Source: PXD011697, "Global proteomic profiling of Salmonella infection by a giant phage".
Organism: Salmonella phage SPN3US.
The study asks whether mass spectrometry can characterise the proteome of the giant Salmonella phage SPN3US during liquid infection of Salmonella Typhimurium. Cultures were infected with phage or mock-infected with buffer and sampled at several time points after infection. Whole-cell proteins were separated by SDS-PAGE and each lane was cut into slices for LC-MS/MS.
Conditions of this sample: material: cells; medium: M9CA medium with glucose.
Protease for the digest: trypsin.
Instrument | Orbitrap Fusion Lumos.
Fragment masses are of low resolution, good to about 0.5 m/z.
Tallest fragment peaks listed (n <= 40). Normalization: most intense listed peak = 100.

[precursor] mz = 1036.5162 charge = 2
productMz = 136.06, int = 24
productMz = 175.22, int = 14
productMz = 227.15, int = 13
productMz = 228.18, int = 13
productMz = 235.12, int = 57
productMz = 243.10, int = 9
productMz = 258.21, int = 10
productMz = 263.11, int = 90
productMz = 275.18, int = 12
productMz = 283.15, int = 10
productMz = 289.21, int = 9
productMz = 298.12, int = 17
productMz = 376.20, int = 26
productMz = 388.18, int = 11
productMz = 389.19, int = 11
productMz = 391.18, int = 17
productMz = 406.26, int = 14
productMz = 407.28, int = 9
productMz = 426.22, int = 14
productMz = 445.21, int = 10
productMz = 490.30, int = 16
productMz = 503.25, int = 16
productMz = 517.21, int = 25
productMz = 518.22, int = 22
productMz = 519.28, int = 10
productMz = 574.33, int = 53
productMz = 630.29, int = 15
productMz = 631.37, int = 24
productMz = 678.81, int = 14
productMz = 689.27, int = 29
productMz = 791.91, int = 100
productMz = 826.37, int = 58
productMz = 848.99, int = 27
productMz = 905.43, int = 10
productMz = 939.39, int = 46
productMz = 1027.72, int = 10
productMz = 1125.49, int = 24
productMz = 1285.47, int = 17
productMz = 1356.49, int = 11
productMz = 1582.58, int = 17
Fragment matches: {"y14^2+": 791.91, "b2": 263.11, "y7": 826.37, "a2": 235.12, "y5": 574.33, "y8": 939.39, "y6": 689.27, "y15^2+": 848.99, "b3": 376.20, "y10": 1125.49, "imm. Y": 136.06, "y14": 1582.58, "y11": 1285.47, "y4": 503.25, "b4": 490.30, "y12^2+": 678.81, "y1": 175.22, "y12": 1356.49, "y16^2+": 905.43, "prec-H2O^2+": 1027.72, "y2": 289.21}
First choice: VYLNPEAC[+57.0215]SVIHDATLNR - 0.99
Modifications: carbamidomethylation on C8
Precursor mass error: +1.0 ppm
Backbone bonds with an ion: 13 of 17
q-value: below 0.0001